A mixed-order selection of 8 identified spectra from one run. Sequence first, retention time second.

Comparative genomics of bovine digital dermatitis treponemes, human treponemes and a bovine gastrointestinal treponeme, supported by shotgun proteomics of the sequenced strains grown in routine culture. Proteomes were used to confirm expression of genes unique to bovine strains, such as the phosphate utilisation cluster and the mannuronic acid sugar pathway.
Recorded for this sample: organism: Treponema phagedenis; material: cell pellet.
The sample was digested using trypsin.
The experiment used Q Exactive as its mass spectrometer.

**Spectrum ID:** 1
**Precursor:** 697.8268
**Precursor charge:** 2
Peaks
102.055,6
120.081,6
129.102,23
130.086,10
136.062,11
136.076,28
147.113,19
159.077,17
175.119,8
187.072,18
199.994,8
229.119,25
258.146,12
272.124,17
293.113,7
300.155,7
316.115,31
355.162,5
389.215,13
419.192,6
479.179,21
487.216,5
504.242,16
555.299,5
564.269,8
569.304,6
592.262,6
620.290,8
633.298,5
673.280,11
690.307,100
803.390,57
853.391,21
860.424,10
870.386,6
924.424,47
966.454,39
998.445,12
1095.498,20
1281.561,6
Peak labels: imm E = 102.055 | y1-H2O = 129.102 | y1-NH3 = 130.086 | imm Y = 136.076 | y1 = 147.113 | internal-N[Deamidated]A-CO = 159.077 | internal-N[Deamidated]A = 187.072 | b2 = 229.119 | y2-NH3 = 258.146 | internal-EY = 293.113 | b3 = 300.155 | internal-N[Deamidated]AE = 316.115 | y3 = 389.215 | internal-N[Deamidated]AEY = 479.179 | y4-NH3 = 487.216 | y4 = 504.242 | a5 = 564.269 | b5 = 592.262 | y6-NH3 = 673.280 | y6 = 690.307 | y7 = 803.390 | y8 = 966.454 | y9 = 1095.498 | y11 = 1281.561
Sequence: LN[Deamidated]AEYIGEDNQK
Match probability: 99%
Alternatives: nothing close
RT: 37.9 min

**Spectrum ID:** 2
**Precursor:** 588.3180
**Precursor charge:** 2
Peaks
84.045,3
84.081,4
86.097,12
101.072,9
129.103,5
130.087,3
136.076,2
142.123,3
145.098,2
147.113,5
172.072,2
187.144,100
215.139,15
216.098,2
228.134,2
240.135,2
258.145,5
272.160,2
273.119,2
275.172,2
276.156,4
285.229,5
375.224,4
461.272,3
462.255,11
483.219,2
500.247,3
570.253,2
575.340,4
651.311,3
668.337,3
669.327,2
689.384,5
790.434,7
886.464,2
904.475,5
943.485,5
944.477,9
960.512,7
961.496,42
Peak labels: imm K-NH3 = 84.081 | imm L/I = 86.097 | y1-H2O = 129.103 | y1-NH3 = 130.087 | y1 = 147.113 | internal-GN = 172.072 | a2 = 187.144 | b2 = 215.139 | internal-NT = 216.098 | internal-NL = 228.134 | y2-H2O = 258.145 | b3 = 272.160 | internal-GNT = 273.119 | y2 = 276.156 | y3 = 375.224 | y4 = 462.255 | y5 = 575.340 | y6 = 689.384 | y7 = 790.434 | y8-H2O = 886.464 | y8 = 904.475 | y9-H2O = 943.485 | y9-NH3 = 944.477 | y9 = 961.496
Sequence: TLGNTNLSVQ[Deamidated]K
Match probability: 98%
Alternatives: nothing close
RT: 32.8 min

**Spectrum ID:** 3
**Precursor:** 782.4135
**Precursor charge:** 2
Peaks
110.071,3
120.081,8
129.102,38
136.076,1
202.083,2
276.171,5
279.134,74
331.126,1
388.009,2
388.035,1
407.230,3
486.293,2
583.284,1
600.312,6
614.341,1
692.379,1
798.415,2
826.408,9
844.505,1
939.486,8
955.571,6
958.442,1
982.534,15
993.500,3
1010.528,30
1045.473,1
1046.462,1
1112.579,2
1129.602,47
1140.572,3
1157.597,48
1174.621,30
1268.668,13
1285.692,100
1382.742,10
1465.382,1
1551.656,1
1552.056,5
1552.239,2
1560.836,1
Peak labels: imm F = 120.081 | imm Y = 136.076 | b2 = 202.083 | internal-FK = 276.171 | y2 = 279.134 | b3 = 331.126 | y3 = 407.230 | b5-NH3 = 583.284 | b5 = 600.312 | a7 = 798.415 | b7 = 826.408 | b8 = 939.486 | a9 = 982.534 | b9-NH3 = 993.500 | b9 = 1010.528 | a10 = 1129.602 | b10-NH3 = 1140.572 | b10 = 1157.597 | b11-NH3 = 1268.668 | b11 = 1285.692 | b12 = 1382.742
Sequence: NSELRPELAFKPY
Match probability: 99%
Alternatives: nothing close
RT: 49.0 min

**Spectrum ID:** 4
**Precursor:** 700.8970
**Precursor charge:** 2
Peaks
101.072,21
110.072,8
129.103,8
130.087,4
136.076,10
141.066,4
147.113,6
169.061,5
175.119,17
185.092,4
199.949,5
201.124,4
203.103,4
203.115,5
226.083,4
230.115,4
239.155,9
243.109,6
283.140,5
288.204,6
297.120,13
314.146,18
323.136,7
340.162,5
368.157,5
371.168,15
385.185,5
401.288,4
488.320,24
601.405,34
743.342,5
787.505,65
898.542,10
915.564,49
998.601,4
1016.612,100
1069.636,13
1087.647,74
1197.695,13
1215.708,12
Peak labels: imm Q = 101.072 | b2-NH3 = 169.061 | y1 = 175.119 | internal-LS = 201.124 | internal-TQ = 230.115 | internal-NQ = 243.109 | y2 = 288.204 | b3-NH3 = 297.120 | b3 = 314.146 | b4-NH3 = 368.157 | b4 = 385.185 | y3 = 401.288 | y4 = 488.320 | y5 = 601.405 | y7 = 787.505 | y8-NH3 = 898.542 | y8 = 915.564 | y9-H2O = 998.601 | y9 = 1016.612 | y10-H2O = 1069.636 | y10 = 1087.647 | y11-H2O = 1197.695 | y11 = 1215.708
Sequence: ANQATQSVLSLLR
Match probability: 99%
Alternatives: nothing close
RT: 59.5 min

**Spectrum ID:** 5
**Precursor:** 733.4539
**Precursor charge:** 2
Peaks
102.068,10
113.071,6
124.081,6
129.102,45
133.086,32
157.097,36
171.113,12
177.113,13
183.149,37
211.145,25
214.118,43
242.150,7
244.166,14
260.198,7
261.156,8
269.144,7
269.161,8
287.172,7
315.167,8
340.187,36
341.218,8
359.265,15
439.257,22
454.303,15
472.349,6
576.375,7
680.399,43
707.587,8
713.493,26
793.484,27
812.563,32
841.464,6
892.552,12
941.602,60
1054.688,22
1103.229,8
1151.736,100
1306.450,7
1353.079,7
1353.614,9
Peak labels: a1 = 129.102 | b1 = 157.097 | internal-PL-CO = 183.149 | internal-PL = 211.145 | b2 = 214.118 | internal-LQ = 242.150 | y2 = 260.198 | a3 = 287.172 | b3 = 315.167 | internal-PLE = 340.187 | internal-VLQ = 341.218 | y3 = 359.265 | internal-PLEV = 439.257 | internal-VLQI = 454.303 | y4 = 472.349 | y10^2 = 576.375 | internal-PLEVLQ = 680.399 | y6 = 713.493 | y7 = 812.563 | y8 = 941.602 | y9 = 1054.688 | y10 = 1151.736
Sequence: [Carbamyl]-LGTPLEVLQIVLK
Match probability: 85%
Alternatives: nothing close
RT: 99.2 min

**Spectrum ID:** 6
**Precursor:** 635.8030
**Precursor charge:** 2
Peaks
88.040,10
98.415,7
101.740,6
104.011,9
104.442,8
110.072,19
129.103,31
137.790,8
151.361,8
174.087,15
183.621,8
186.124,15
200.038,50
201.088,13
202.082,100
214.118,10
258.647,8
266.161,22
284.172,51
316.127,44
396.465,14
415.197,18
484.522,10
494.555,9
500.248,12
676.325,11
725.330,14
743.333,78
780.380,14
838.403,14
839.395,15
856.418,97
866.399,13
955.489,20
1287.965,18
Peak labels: imm H = 110.072 | y1-H2O = 129.103 | a2 = 174.087 | internal-NV-CO = 186.124 | b2 = 202.082 | internal-NV = 214.118 | y2-H2O = 266.161 | y2 = 284.172 | b3 = 316.127 | b4 = 415.197 | y4 = 500.248 | y6-H2O = 725.330 | y6 = 743.333 | y7-H2O = 838.403 | y7-NH3 = 839.395 | y7 = 856.418 | y8 = 955.489
Sequence: NSNVINETN[Deamidated]HK
Match probability: 98%
Alternatives: nothing close
RT: 18.0 min

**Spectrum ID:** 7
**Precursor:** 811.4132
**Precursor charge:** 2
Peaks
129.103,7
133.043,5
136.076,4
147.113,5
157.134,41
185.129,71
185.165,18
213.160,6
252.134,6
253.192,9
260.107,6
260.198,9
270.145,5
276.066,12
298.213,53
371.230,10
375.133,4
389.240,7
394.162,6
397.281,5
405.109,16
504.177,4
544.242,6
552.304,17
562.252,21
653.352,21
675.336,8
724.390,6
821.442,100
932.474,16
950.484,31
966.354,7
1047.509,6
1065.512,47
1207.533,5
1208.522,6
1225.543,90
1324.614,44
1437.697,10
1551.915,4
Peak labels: y1-H2O = 129.103 | imm C(cam) = 133.043 | imm Y = 136.076 | y1 = 147.113 | a2 = 157.134 | b2 = 185.129 | internal-IV-CO = 185.165 | internal-IV = 213.160 | internal-PAT-H2O = 252.134 | internal-VC[Carbamidomethyl] = 260.107 | y2 = 260.198 | internal-PAT = 270.145 | internal-C[Carbamidomethyl]D = 276.066 | b3 = 298.213 | y3-H2O = 371.230 | internal-VC[Carbamidomethyl]D = 375.133 | y3 = 389.240 | internal-TYE = 394.162 | b4 = 397.281 | internal-C[Carbamidomethyl]DE = 405.109 | internal-VC[Carbamidomethyl]DE = 504.177 | y4 = 552.304 | internal-PATYE = 562.252 | y5 = 653.352 | internal-PATYEL = 675.336 | y6 = 724.390 | y7 = 821.442 | y8-H2O = 932.474 | y8 = 950.484 | y9-H2O = 1047.509 | y9 = 1065.512 | y10-H2O = 1207.533 | y10-NH3 = 1208.522 | y10 = 1225.543 | y11 = 1324.614 | y12 = 1437.697
Sequence: AIIVC[Carbamidomethyl]DEPATYELK
Match probability: 99%
Alternatives: nothing close
RT: 50.7 min

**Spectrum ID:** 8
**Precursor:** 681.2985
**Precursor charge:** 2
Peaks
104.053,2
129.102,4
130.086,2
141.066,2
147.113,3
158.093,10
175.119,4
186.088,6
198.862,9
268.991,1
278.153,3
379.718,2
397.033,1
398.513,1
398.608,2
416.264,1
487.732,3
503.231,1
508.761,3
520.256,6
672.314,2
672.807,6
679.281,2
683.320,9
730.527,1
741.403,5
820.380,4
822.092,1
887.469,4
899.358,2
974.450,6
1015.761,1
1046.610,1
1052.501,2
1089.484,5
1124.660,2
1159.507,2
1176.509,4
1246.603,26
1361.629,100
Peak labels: imm M = 104.053 | y1-H2O = 129.102 | y1-NH3 = 130.086 | y1 = 147.113 | a2 = 158.093 | b2 = 186.088 | y2 = 278.153 | y9^2 = 487.732 | y5-NH3 = 503.231 | y5 = 520.256 | b7 = 679.281 | y6 = 683.320 | y7 = 820.380 | b9 = 899.358 | y9 = 974.450 | y10 = 1089.484 | y11 = 1176.509
Sequence: NASDGPHYGANMK
Match probability: 99%
Alternatives: nothing close
RT: 21.3 min